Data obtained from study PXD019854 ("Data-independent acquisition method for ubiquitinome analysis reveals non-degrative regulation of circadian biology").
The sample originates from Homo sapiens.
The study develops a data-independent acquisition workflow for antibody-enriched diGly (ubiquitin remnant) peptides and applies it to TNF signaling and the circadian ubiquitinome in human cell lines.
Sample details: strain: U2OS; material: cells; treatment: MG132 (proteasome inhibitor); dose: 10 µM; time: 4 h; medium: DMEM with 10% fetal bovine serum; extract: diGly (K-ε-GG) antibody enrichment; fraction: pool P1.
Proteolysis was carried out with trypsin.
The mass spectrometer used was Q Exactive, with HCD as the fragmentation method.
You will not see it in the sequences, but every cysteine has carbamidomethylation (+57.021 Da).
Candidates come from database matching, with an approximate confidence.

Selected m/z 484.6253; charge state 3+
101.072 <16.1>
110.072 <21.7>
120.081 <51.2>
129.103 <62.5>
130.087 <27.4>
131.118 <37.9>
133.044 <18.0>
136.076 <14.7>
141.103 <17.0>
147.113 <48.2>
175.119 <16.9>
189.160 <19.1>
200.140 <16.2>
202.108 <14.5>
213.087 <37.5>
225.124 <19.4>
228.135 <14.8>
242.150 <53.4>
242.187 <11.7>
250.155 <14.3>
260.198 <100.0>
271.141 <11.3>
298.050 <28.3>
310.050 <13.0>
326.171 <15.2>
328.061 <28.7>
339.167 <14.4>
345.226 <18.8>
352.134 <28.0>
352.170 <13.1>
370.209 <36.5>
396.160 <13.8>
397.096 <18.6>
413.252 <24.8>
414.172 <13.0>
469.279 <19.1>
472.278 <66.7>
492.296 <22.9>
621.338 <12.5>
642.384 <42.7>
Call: LQQVVK(+114.04)GLPDLK, very high, 99%
Formula: C65H114N18O19; Calculated mass: 1450.8508 Da; Share of listed intensity explained: 59%; Backbone bonds with an ion: 7 of 11; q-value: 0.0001; Protein match: Acetoacetyl-CoA synthetase (AACS, Q86V21); Residues: 223-234; Neutral mass: 1450.854 Da; Order not shown by the fragments: L1-Q2, V5-K6, G7-L8, P9-D10
Annotation: Q immonium 101.072 | y1-18 129.103 | y1-17 130.087 | y1 147.113 | internal QV-28 200.140 | internal PD 213.087 | b2-17 225.124 | internal QV 228.135 | b2 242.150 | y2-18 242.187 | y2 260.198 | internal LPD 326.171 | b3 370.209 | internal K(+114.04)GL 413.252 | b4 469.279 | y4 472.278 | y8(2+) 492.296 | y6 642.384